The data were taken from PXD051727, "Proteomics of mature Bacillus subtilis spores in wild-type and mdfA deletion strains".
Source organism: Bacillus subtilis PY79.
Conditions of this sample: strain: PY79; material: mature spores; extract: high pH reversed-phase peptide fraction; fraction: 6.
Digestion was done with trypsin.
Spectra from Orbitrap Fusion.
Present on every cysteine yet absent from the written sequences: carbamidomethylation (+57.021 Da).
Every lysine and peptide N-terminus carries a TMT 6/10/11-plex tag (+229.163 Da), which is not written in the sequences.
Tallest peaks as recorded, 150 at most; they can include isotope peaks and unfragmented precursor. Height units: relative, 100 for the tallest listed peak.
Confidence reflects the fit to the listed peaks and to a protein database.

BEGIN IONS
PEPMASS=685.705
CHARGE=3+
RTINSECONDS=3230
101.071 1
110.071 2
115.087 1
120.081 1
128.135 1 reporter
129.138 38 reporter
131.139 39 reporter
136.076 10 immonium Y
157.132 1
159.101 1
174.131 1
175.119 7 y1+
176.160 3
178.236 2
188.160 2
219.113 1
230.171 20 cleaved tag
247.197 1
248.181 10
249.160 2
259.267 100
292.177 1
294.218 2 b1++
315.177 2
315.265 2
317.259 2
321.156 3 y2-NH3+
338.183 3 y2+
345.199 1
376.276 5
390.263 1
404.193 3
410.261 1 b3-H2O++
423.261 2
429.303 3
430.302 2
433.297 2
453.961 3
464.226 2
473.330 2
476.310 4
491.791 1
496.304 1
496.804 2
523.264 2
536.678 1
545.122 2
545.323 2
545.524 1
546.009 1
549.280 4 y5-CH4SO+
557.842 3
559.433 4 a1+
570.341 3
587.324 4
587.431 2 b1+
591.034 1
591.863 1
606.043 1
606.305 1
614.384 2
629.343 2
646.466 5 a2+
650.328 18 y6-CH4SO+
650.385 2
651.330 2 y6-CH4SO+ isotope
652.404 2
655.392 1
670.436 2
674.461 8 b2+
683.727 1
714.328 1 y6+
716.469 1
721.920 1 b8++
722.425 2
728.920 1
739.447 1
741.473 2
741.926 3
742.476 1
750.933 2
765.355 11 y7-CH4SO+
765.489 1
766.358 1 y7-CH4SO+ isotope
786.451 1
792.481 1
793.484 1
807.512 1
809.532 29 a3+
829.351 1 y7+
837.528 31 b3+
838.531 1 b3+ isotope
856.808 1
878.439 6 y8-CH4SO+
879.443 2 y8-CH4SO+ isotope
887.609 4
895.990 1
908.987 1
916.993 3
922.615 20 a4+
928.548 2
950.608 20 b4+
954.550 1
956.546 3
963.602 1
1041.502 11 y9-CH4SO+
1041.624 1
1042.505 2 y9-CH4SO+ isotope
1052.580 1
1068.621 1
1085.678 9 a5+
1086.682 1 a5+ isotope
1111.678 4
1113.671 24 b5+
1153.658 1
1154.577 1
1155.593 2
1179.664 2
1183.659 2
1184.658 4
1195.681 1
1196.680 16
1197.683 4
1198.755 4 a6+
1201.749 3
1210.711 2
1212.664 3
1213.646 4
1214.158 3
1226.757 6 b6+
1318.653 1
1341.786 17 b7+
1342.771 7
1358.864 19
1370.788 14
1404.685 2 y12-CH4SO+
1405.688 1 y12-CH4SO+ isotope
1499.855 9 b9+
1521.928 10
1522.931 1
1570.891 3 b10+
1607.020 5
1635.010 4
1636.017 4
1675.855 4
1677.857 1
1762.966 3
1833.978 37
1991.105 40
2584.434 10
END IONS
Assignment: KSYIYIDTGAM(ox)YR
Probability correct: 99%
Molecular formula: C88[13C]8H149N19[15N]2O26S; Theoretical neutral mass: 2054.0912 Da; Intensity explained: 46%; Source protein: Cytidylate kinase (cmk, P38493); Residues: 28-40; Protein's organism: Bacillus subtilis; Precursor neutral mass: 2054.093 Da; Order not shown by the fragments: none